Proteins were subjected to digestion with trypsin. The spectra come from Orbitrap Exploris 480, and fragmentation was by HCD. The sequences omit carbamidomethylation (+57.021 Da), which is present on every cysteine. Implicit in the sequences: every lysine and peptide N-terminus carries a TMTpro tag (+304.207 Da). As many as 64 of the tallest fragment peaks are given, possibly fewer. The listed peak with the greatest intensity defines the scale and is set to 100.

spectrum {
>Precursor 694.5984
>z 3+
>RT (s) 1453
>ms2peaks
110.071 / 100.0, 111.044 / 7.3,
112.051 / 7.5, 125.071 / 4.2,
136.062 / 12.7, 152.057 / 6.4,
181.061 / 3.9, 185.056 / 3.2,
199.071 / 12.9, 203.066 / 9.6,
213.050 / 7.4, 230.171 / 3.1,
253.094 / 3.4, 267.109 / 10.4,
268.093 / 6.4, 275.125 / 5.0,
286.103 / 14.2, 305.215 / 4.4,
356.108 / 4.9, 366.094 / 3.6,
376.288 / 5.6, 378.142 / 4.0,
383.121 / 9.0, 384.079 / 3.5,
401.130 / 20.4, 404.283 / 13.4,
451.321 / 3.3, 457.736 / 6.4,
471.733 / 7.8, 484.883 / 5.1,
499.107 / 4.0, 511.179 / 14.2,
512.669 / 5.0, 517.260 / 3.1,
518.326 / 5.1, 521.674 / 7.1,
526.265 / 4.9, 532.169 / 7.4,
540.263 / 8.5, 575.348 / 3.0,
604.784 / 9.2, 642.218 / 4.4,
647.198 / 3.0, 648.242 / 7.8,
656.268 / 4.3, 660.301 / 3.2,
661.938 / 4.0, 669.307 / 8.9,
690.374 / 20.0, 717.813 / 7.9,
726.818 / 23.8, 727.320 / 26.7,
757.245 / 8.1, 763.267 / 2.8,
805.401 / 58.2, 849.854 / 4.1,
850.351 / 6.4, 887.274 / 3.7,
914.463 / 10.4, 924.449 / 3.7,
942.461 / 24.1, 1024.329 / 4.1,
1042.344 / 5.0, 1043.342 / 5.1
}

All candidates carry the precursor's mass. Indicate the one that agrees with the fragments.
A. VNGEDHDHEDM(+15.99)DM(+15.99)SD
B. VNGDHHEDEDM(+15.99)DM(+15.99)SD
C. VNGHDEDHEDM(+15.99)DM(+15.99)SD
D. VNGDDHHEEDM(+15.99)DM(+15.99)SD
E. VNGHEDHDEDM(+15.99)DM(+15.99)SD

D fits best.

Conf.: good, 90%
Ion assignments:
m/z 404.283: b1 +V
m/z 518.326: b2 +N
m/z 575.348: b3 +G
m/z 690.374: b4 +D
m/z 805.401: b5 +D
m/z 942.461: b6 +H
m/z 471.733: b6²⁺
m/z 540.263: b7²⁺ +H
m/z 604.784: b8²⁺ +E
m/z 669.307: b9²⁺ +E
m/z 726.818: b10²⁺ +D
m/z 203.066: y2-H2O
m/z 924.449: b6-H2O
m/z 660.301: b9-H2O²⁺
m/z 717.813: b10-H2O²⁺
m/z 376.288: a1
m/z 914.463: a6
m/z 253.094: internal DH
m/z 267.109: internal HE
m/z 275.125: internal HH
m/z 511.179: internal HEED
m/z 110.071: immonium H
m/z 305.215: intact tag
m/z 727.320: b10²⁺ 13C